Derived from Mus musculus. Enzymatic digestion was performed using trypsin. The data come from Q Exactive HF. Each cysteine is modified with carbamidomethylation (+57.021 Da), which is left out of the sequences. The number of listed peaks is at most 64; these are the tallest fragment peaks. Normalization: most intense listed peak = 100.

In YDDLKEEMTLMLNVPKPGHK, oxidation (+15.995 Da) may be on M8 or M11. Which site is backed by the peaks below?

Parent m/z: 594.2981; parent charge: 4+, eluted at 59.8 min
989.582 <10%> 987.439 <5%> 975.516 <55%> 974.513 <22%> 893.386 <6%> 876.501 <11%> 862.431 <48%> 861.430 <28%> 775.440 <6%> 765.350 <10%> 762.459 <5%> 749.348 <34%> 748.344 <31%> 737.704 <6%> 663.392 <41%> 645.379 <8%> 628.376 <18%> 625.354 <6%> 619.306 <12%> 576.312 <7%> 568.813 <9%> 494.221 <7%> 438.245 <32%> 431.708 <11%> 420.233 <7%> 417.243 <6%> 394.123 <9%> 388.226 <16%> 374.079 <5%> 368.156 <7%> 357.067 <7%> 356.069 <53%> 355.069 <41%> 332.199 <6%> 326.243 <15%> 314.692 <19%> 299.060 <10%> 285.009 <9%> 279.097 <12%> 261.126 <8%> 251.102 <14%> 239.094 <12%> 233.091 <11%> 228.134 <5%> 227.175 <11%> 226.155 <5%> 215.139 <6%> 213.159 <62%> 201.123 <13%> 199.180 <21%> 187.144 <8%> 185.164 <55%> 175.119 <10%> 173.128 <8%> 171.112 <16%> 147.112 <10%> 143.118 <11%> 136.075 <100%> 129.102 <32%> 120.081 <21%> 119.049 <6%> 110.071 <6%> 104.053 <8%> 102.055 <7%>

Agreement with y11 3+ at 417.243, y10 2+ at 568.813 and y11 2+ at 625.354 is found for M11 but not for M8. It is on M11, making the peptide YDDLKEEMTLM[Oxidation]LNVPKPGHK.

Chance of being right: 98%
Fragment annotation:
mz,ion
147.112,y1
438.245,y4
663.392,y6
332.199,y6 2+
762.459,y7
876.501,y8
989.582,y9
568.813,y10 2+
625.354,y11 2+
417.243,y11 3+
737.704,y19 3+
279.097,b2
394.123,b3
893.386,b7
129.102,y1-H2O
420.233,y4-H2O
861.430,y15-H2O 2+
251.102,a2
102.055,imm(E)
104.053,imm(M)
110.071,imm(H)
136.075,imm(Y)